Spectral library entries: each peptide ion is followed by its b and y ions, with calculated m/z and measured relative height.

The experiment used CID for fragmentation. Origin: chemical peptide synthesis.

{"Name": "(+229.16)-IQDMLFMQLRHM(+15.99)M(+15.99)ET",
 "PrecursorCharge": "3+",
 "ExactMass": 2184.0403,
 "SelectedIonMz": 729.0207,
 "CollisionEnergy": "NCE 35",
 "ms2": [[343.254,8,"b1+"],[586.340,50,"b3+"],[604.765,17,"y9++"],[678.299,33,"y10++"],[680.238,100,"y5+"],[717.380,33,"b4+"],[753.412,75,"b10++"],[800.361,25,"y12++"],[821.942,83,"b11++"],[830.464,67,"b5+"],[836.339,8,"y6+"],[895.459,42,"b12++"],[949.423,17,"y7+"],[968.977,8,"b13++"],[977.533,42,"b6+"],[1033.498,8,"b14++"],[1108.573,8,"b7+"]]}

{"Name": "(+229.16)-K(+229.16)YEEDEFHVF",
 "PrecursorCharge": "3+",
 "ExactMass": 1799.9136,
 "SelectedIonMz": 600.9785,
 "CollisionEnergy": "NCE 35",
 "ms2": [[265.155,3,"y2+"],[402.214,1,"y3+"],[440.271,1,"b3++"],[504.792,3,"b4++"],[549.282,4,"y4+"],[562.305,17,"b5++"],[626.827,32,"b6++"],[678.325,3,"y5+"],[700.361,100,"b7++"],[768.890,32,"b8++"]]}

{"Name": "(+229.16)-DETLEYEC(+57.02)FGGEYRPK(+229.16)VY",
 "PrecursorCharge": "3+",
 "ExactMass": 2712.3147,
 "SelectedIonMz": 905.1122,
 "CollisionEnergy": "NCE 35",
 "ms2": [[319.707,3,"y3++"],[345.197,32,"b1+"],[446.284,10,"y5++"],[474.240,19,"b2+"],[527.816,73,"y6++"],[575.287,19,"b3+"],[592.337,5,"y7++"],[620.848,3,"y8++"],[638.407,6,"y3+"],[649.359,8,"y9++"],[688.371,26,"b4+"],[722.893,27,"y10++"],[735.460,81,"y4+"],[802.908,42,"y11++"],[817.414,100,"b5+"],[867.430,32,"y12++"],[891.561,11,"y5+"],[948.961,77,"y13++"],[980.477,27,"b6+"],[989.938,39,"b14++"],[1013.483,37,"y14++"],[1038.464,11,"b15++"],[1054.625,18,"y6+"],[1070.025,18,"y15++"],[1109.520,50,"b7+"],[1120.548,56,"y16++"],[1183.667,3,"y7+"],[1185.070,65,"y17++"],[1240.689,8,"y8+"],[1269.551,55,"b8+"],[1297.710,16,"y9+"],[1416.619,6,"b9+"],[1444.779,10,"y10+"],[1473.641,6,"b10+"],[1530.662,3,"b11+"],[1604.809,3,"y11+"],[1659.705,19,"b12+"],[1733.852,5,"y12+"],[1822.768,5,"b13+"],[1896.915,3,"y13+"]]}

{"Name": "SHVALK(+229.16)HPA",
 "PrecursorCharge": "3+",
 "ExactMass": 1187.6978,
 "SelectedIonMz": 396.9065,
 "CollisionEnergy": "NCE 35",
 "ms2": [[187.108,25,"y2+"],[225.098,25,"b2+"],[324.167,13,"y3+"],[341.216,2,"y4++"],[433.276,31,"y6++"],[482.811,100,"y7++"],[501.806,33,"b7++"],[508.288,2,"b5+"],[551.340,1,"y8++"],[865.546,2,"y6+"]]}

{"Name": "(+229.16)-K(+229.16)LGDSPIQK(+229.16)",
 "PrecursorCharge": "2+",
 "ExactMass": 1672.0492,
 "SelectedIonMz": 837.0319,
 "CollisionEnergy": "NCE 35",
 "ms2": [[376.276,11,"y1+"],[436.784,2,"b4++"],[487.279,3,"y7++"],[504.334,9,"y2+"],[585.368,2,"b7++"],[587.428,18,"b1+"],[617.418,2,"y3+"],[649.398,4,"b8++"],[700.512,8,"b2+"],[714.471,12,"y4+"],[757.534,6,"b3+"],[801.503,89,"y5+"],[872.561,100,"b4+"],[916.530,2,"y6+"],[959.593,8,"b5+"],[973.552,11,"y7+"],[1086.636,14,"y8+"],[1169.729,7,"b7+"],[1297.788,8,"b8+"]]}

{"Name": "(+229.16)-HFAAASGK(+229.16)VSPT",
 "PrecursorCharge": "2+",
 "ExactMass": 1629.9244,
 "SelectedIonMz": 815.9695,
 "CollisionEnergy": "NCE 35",
 "ms2": [[367.229,14,"b1+"],[514.298,19,"b2+"],[585.335,20,"b3+"],[614.864,42,"b8++"],[656.372,17,"b4+"],[664.398,62,"b9++"],[707.914,100,"b10++"],[727.409,16,"b5+"],[756.440,8,"b11++"],[760.477,4,"y5+"],[871.462,3,"b7+"],[904.530,16,"y7+"],[975.567,17,"y8+"],[1046.604,18,"y9+"],[1117.641,23,"y10+"],[1228.720,1,"b8+"],[1264.710,26,"y11+"],[1327.789,1,"b9+"]]}

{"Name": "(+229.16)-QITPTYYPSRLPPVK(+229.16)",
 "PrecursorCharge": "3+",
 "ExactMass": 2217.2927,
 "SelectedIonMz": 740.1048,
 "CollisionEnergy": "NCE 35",
 "ms2": [[358.229,2,"b1+"],[376.276,6,"y1+"],[471.313,1,"b2+"],[572.397,2,"y3+"],[669.450,6,"y4+"],[718.890,100,"b10++"],[724.927,6,"y10++"],[775.432,3,"b11++"],[782.534,1,"y5+"],[823.959,5,"b12++"],[874.501,4,"y13++"],[922.019,1,"b14++"],[931.043,2,"y14++"],[933.524,1,"b6+"],[1096.588,2,"b7+"]]}

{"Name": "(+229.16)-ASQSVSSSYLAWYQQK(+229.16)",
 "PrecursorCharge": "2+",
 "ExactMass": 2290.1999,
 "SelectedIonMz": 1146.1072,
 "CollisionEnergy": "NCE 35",
 "ms2": [[376.276,27,"y1+"],[388.239,10,"b2+"],[504.334,22,"y2+"],[516.298,21,"b3+"],[603.330,40,"b4+"],[632.393,31,"y3+"],[702.398,47,"b5+"],[789.430,30,"b6+"],[795.456,80,"y4+"],[844.946,4,"y12++"],[876.462,28,"b7+"],[952.491,2,"y14++"],[963.494,27,"b8+"],[981.536,100,"y5+"],[1052.573,98,"y6+"],[1126.558,33,"b9+"],[1165.657,32,"y7+"],[1239.642,80,"b10+"],[1310.679,82,"b11+"],[1328.720,27,"y8+"],[1415.752,31,"y9+"],[1496.758,35,"b12+"],[1502.784,24,"y10+"],[1589.816,58,"y11+"],[1659.822,21,"b13+"],[1688.885,12,"y12+"],[1775.917,13,"y13+"],[1787.880,13,"b14+"],[1903.975,4,"y14+"],[1915.939,16,"b15+"],[1991.007,7,"y15+"]]}